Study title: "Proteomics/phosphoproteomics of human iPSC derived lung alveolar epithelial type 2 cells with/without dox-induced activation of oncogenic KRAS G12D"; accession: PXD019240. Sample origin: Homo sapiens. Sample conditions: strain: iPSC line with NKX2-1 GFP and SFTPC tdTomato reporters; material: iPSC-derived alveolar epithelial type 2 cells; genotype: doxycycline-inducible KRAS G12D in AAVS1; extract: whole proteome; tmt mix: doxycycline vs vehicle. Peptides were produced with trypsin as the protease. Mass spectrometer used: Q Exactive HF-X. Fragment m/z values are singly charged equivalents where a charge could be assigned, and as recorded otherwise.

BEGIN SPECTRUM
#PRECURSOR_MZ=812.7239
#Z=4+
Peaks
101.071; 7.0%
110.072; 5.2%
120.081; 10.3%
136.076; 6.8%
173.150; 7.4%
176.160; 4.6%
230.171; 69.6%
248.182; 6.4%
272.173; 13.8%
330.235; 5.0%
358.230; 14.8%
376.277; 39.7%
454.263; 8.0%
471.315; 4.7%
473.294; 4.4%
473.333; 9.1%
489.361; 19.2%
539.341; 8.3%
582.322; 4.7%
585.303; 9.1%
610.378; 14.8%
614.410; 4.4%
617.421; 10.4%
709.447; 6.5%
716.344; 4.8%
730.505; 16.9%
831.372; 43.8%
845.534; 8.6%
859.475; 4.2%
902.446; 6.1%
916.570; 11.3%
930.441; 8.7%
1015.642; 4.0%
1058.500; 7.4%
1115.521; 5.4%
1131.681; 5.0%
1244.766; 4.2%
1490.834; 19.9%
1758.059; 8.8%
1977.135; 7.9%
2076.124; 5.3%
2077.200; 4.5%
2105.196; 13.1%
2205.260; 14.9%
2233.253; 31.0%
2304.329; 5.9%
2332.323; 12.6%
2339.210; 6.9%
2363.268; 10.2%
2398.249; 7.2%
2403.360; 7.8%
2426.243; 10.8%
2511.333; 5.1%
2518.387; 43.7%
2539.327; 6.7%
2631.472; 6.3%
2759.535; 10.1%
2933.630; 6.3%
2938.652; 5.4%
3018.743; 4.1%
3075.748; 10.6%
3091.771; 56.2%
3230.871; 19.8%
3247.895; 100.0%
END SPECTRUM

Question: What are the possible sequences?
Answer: {"(+229.16)-QLSSEK(+229.16)LMDK(+229.16)EQQVADLQLK(+229.16)": "99%"}

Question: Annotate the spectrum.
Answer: y1 (376.277) | y2 (489.361) | y3 (617.421) | y4 (730.505) | y5 (845.534) | y6 (916.570) | y7 (1015.642) | y11 (1758.059) | b1 (358.230) | b2 (471.315) | b6 (1131.681) | b7 (1244.766) | b9 (1490.834) | b11 (1977.135) | b12 (2105.196) | b13 (2233.253) | b14 (2332.323) | b15 (2403.360) | b16 (2518.387) | b17 (2631.472) | b18 (2759.535) | a1 (330.235) | a12 (2077.200) | a13 (2205.260) | a14 (2304.329) | precursor (3247.895) | Imm-Q (101.071) | tag ion (230.171)

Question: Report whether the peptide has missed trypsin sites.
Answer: The number of missed sites is 2: after K6 and K10.

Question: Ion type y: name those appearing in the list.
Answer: y1, y2, y3, y4, y5, y6, y7 and y11.

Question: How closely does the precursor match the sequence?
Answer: Theory gives m/z 812.7240; the error is then -0.1 ppm.

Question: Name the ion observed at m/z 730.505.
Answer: For m/z 730.505, the assignment is y4: the last 4 residues (LQLK), charge 1+.